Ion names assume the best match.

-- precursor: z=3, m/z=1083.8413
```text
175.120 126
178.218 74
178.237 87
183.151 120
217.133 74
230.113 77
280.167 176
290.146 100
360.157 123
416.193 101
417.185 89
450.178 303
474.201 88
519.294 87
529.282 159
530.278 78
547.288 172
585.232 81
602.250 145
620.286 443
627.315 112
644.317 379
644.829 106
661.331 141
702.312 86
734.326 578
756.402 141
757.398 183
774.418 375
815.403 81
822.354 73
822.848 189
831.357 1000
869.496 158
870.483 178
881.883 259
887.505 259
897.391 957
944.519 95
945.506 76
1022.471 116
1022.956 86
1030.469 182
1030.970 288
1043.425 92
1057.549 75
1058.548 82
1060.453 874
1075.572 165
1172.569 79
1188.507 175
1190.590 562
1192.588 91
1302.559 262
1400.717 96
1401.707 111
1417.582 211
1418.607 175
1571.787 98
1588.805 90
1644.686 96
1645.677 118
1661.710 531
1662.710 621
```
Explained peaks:
831.357: y13++
897.391: y7
1060.453: y8
1662.710: y13 isotope
734.326: y6
1190.590: b12
1661.710: y13
620.286: y5
774.418: b8
450.178: y3
1030.970: y17++ isotope
1302.559: y10
887.505: b9
881.883: y14++
1417.582: y11
822.848: y13-NH3++
757.398: b8-NH3
1030.469: y17++
870.483: b9-NH3
1188.507: y9
547.288: b6
1075.572: b11
529.282: b6-H2O
869.496: b9-H2O
661.331: b7
756.402: b8-H2O
175.120: y1
360.157: internal PFD
1645.677: y13-NH3 isotope
416.193: b5-H2O
290.146: y2
1571.787: b16-NH3
1400.717: b14
1644.686: y13-NH3
944.519: b10
1043.425: y8-NH3
1588.805: b16
474.201: internal PFDN
519.294: a6
1058.548: b11-NH3
1172.569: b12-H2O
230.113: b3
1057.549: b11-H2O
822.354: y13-H2O++
Best match: TAGFGINILGMDPLSTPFDNQYYNGLC[Carbamidomethyl]DR
Conf.: near certain, 99%
PTMs: carbamidomethylation on C27
Monoisotopic mass: 3248.4907 Da
Intensity explained: 83%
Bond coverage: 21 of 28
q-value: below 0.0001

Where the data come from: Protease used: trypsin. MS2 spectra: HCD, acquired on Orbitrap Fusion Lumos.